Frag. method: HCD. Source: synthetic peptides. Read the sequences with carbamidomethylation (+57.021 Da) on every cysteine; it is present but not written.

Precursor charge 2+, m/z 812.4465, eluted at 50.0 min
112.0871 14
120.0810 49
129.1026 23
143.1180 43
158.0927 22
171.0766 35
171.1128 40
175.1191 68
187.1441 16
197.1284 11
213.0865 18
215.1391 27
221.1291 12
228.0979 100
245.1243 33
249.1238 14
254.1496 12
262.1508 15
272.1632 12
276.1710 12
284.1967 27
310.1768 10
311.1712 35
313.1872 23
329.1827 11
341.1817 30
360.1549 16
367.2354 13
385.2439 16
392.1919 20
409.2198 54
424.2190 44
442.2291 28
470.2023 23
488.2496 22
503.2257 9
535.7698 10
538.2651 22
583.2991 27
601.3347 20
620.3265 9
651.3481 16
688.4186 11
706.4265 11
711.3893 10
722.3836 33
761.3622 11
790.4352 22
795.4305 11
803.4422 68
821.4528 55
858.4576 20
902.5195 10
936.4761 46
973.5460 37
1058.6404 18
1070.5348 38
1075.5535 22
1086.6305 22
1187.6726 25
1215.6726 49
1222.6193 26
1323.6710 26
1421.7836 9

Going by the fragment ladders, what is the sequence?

Charge 2+ and m/z 812.4465 put the neutral mass of the precursor at 1622.878 Da.

y series (read from the C-terminus; start 19.018, water plus a proton):
y1 175.1191: +156.1013 = R
y2 262.1508: +87.0317 = S
y3 409.2198: +147.0690 = F
y4 538.2651: +129.0453 = E
y5 651.3481: +113.0830 = L/I
y6 722.3836: +71.0355 = A
y7 821.4528: +99.0692 = V
y8 936.4761: +115.0233 = D
Taking the last y ion from MH+ leaves 687.41 = a stretch of undetermined residues

b series, read from the N-terminus, starting from a proton (1.007):
b2 171.1128: +170.1055 = a gap that fits A + V, or G + L/I (order open)
b3 284.1967: +113.0839 = L/I
b4 385.2439: +101.0472 = T
b6 688.4186: +303.1747 = a gap that fits F + R (order open)
b7 803.4422: +115.0236 = D
b9 973.5460: +170.1038 = a gap that fits A + V, or G + L/I (order open)
b10 1086.6305: +113.0845 = L/I
b11 1215.6726: +129.0421 = E
Final b -> MH+ less water: 390.20 = a stretch of undetermined residues

The steps fix (170.1055 Da)LT(303.1747 Da)DVALEFSR, where a mass stands for residues that they leave open. Read L as L or I.

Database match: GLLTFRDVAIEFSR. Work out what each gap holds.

- GL: calculated 170.106, observed 170.1055
- FR: calculated 303.170, observed 303.1747
The whole peptide comes to 1622.878 Da, against 1622.878 measured.

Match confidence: 0.99
Peak identities:
- 112.09: R-NH3 immonium
- 120.08: F immonium
- 143.12: a2
- 158.09: y1-NH3
- 171.11: b2
- 175.12: y1
- 187.14: int(LT-CO)
- 197.13: int(LT-H2O)
- 215.14: int(LT)
- 221.13: int(TF-CO)
- 245.12: y2-NH3
- 249.12: int(TF)
- 262.15: y2
- 284.20: b3
- 367.24: b4-H2O
- 385.24: b4
- 392.19: y3-NH3
- 409.22: y3
- 538.27: y4
- 620.33: y10 2+
- 651.35: y5
- 688.42: b6
- 722.38: y6
- 803.44: b7
- 821.45: y7
- 936.48: y8
- 973.55: b9
- 1058.64: a10
- 1075.55: y9-NH3
- 1086.63: b10
- 1187.67: a11
- 1215.67: b11
- 1222.62: y10-NH3
- 1323.67: y11-NH3